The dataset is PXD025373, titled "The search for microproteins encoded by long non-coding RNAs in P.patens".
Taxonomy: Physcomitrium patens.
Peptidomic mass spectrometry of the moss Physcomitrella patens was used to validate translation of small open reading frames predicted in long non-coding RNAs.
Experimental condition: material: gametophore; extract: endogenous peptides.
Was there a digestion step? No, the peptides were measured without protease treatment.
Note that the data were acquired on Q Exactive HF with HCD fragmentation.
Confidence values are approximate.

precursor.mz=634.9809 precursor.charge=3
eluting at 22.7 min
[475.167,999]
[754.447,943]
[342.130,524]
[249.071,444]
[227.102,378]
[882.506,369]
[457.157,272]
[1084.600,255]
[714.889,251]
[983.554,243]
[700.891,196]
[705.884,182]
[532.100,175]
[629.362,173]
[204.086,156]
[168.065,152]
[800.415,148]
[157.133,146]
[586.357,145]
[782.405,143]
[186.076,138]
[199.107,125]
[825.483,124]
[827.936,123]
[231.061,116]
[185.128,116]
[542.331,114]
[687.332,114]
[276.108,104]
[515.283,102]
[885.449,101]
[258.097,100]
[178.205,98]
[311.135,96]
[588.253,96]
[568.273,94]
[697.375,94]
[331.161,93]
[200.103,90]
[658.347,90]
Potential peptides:
  EAQKETLSKTAQLPEDD	high
PTMs: none
Elemental formula: C79H131N21O33
Monoisotopic mass: 1901.9218 Da
Mass error: -0.5 ppm
Explained intensity: 45%
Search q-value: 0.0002
Precursor neutral mass: 1901.921 Da
Stretches of unproven order: E1-T6, S8-Q12, P14-E15
Assignments:
231.061 → y2-H2O
249.071 → y2
311.135 → b3-H2O
342.130 → PED internal
457.157 → y4-H2O
475.167 → y4
568.273 → b5-H2O
588.253 → y5
658.347 → b12++
687.332 → b6
705.884 → b13-H2O++
714.889 → b13++
782.405 → b7-H2O
800.415 → b7
827.936 → b15++
885.449 → b16++
Probable co-eluting peptide: AITTGAPAPAAVTK, charge 2, m/z 634.86; its peaks: b2 185.128, b6 515.283, y6 586.357, y8 754.447, y9 825.483, y10 882.506, y11 983.554, y12 1084.600